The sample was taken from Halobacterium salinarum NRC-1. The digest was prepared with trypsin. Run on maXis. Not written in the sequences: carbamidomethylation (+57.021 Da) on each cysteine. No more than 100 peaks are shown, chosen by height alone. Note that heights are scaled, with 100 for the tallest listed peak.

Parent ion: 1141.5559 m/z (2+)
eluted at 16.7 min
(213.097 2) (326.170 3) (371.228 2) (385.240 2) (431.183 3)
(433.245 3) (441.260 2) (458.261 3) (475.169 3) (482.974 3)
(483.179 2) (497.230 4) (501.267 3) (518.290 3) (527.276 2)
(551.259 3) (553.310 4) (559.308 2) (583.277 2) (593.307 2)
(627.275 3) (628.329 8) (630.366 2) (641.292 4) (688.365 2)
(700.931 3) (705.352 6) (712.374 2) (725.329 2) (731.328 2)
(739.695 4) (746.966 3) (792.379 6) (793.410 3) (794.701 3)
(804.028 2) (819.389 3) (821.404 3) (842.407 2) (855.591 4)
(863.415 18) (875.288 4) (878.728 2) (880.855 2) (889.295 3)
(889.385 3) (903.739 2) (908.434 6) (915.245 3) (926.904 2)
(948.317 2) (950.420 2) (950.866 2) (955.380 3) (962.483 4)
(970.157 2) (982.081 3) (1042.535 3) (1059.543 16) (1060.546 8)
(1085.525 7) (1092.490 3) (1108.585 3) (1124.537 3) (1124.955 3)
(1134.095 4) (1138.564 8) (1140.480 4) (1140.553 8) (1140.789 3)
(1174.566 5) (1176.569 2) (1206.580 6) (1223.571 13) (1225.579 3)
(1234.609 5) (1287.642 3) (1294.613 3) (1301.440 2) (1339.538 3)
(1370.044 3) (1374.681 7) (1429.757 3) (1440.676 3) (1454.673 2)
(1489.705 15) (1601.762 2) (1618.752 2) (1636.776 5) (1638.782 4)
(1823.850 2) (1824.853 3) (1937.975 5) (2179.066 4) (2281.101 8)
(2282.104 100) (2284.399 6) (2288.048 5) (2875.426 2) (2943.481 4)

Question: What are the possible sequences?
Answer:
* LSGISSTFN(deam)SLDPVASGNTASGAK | secure

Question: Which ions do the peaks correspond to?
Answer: 326.170 -> int LDP, 371.228 -> b4, 433.245 -> y5, 458.261 -> b5, 527.276 -> b6-H2O, 628.329 -> b7-H2O, 705.352 -> y8, 792.379 -> y9, 793.410 -> b8, 863.415 -> y10, 908.434 -> b9, 962.483 -> y11, 1059.543 -> y12, 1060.546 -> y12 iso1, 1174.566 -> y13, 1223.571 -> b12, 1287.642 -> y14, 1374.681 -> y15, 1489.705 -> y16, 1618.752 -> y17-H2O, 1636.776 -> y17, 1824.853 -> y19, 2282.104 -> precursor